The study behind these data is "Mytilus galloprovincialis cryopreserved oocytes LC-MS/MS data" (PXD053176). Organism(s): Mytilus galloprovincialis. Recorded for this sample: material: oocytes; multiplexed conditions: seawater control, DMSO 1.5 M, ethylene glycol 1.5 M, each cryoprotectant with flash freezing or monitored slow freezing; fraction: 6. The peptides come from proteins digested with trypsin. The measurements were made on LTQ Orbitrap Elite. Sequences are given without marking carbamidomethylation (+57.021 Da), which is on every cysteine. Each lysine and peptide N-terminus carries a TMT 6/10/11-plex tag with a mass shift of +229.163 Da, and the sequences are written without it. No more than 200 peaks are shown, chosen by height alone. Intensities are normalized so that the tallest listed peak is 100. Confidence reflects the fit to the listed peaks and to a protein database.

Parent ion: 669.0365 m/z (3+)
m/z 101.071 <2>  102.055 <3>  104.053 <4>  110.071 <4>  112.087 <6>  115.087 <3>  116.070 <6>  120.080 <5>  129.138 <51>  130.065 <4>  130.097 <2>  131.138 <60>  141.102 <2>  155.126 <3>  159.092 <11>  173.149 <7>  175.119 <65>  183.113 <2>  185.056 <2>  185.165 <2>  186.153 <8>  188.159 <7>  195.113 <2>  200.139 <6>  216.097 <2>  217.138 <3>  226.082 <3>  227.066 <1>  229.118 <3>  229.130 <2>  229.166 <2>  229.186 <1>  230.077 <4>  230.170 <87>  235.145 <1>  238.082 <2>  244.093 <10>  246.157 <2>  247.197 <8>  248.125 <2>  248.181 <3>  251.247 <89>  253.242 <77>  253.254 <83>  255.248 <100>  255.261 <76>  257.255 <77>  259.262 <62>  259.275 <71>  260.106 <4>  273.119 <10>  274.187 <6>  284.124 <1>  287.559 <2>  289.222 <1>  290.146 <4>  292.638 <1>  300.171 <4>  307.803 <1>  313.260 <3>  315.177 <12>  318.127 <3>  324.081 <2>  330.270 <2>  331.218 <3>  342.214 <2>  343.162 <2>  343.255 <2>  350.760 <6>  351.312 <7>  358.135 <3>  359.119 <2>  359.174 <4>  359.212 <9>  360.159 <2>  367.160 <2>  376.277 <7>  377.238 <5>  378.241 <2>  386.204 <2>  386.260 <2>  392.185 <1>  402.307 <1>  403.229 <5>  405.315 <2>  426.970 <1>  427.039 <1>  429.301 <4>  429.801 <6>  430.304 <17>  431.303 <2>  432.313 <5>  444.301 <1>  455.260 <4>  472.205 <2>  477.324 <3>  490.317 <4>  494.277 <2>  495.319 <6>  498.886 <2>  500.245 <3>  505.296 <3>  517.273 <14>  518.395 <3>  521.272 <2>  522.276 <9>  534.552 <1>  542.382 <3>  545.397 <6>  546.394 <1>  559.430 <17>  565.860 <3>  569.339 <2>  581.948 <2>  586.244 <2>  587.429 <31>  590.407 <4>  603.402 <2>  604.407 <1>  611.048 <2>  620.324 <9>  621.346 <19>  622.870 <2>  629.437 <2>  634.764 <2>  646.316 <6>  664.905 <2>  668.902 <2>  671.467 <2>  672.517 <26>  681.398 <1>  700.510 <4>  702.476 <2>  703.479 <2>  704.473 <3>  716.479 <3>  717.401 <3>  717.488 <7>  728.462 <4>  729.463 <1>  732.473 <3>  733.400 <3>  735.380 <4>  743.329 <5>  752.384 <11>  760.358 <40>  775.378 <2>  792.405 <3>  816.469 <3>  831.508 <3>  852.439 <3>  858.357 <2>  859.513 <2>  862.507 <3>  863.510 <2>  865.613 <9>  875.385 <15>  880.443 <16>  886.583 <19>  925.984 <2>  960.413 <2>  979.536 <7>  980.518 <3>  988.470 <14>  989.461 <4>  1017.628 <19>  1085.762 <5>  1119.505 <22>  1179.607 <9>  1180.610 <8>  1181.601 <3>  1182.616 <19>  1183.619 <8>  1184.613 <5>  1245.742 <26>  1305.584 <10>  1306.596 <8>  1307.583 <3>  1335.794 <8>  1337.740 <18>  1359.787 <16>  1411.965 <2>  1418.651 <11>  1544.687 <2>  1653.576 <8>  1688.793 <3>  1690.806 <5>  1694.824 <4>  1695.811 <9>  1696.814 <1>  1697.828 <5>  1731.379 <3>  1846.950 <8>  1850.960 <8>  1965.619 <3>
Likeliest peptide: KIWMLDNENLDR (prob. 0.99)
Mods: only the fixed ones
Formula: C83[13C]8H147N21[15N]2O25S
Theoretical neutral mass: 2004.0868 Da
Explained intensity: 33%
Bonds covered: 11 of 11
Protein match: Solute carrier family 3 (Neutral and basic amino acid transporter), member 1 (MGAL_10B091771, A0A8B6HKA7)
Observed mass: 2004.088 Da
Annotated peaks: 230.17: tag ion, 175.12: y1, 131.14: reporter ion, 129.14: reporter ion, 760.36: y6, 587.43: b1, 672.52: a2, 1245.74: b6, 1119.51: y9, 886.58: b3, 1017.63: b4, 559.43: a1, 1359.79: b7, 875.39: y7, 988.47: y8, 517.27: y4, 159.09: imm(W), 273.12: y2-NH3, 1305.58: y10, 1306.60: y10 isotope, 646.32: y5, 350.76: b2²⁺, 112.09: imm(R-NH3), 743.33: y6-NH3, 403.23: y3, 290.15: y2, 104.05: imm(M), 700.51: b2, 500.25: y4-NH3, 565.86: b5²⁺, 358.14: internal-NEN, 102.06: imm(E), 858.36: y7-NH3, 359.12: internal-DNE, 386.20: y3-NH3, 360.16: internal-MLD, 472.21: internal-LDNE, 343.16: internal-LDN
Likely also present: EYVMQVLAR, charge 2, m/z 669.38; its peaks: 246.16: y2, 522.28: b2, 621.35: b3, 752.38: b4, 880.44: b5, 979.54: y8